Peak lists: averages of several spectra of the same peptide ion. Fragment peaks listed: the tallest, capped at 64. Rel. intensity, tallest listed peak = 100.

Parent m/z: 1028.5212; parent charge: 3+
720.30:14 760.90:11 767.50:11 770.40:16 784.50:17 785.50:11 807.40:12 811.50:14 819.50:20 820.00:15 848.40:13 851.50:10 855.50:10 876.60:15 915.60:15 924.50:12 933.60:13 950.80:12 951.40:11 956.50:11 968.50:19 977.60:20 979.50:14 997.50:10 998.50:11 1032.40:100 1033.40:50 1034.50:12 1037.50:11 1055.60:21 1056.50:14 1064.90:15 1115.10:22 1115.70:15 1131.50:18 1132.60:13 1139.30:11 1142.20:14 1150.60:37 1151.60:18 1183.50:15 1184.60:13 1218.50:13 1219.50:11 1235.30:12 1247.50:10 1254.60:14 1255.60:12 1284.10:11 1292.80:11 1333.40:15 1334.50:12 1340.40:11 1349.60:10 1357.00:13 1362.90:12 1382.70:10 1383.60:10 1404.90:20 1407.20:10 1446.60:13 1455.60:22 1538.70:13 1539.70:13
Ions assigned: {"720.30": "y_6", "807.40": "y_7", "819.50": "b_18++", "851.50": "y_16++", "855.50": "b_9", "915.60": "y_18++", "933.60": "b_20++", "951.40": "y_19++", "956.50": "b_10", "1032.40": "y_9", "1033.40": "y_9 iso1", "1037.50": "b_11-H2O", "1055.60": "b_11 or y_21-H2O++", "1115.10": "y_22++", "1131.50": "y_10", "1132.60": "y_10 iso1", "1139.30": "b_24++", "1150.60": "y_23++", "1183.50": "b_12", "1184.60": "b_12 iso1", "1218.50": "y_11", "1219.50": "y_11 iso1", "1254.60": "b_13", "1255.60": "b_13 iso1", "1292.80": "y_26++", "1333.40": "y_12", "1334.50": "y_12 iso1", "1340.40": "b_28++", "1382.70": "b_15", "1383.60": "b_15 iso1", "1404.90": "b_29++", "1407.20": "y_28++", "1446.60": "y_13", "1538.70": "b_17", "1539.70": "b_17 iso1"}
Ranked matches: {"SALVENGIATVQAGAGVVLDSVPQSEADETR": "99%"}
Mods: none; Calculated monoisotopic mass: 3082.5419 Da; Share of listed intensity explained: 61%; Order taken from the database: S1-L3, V4-E5, N6-I8, V11-Q12, G14-A15, G16-V17, P23-Q24, E26-D28, T30-R31

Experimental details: Sample: Escherichia coli. Tandem mass spectra were obtained by CID. Fragment tolerance: 0.5 m/z.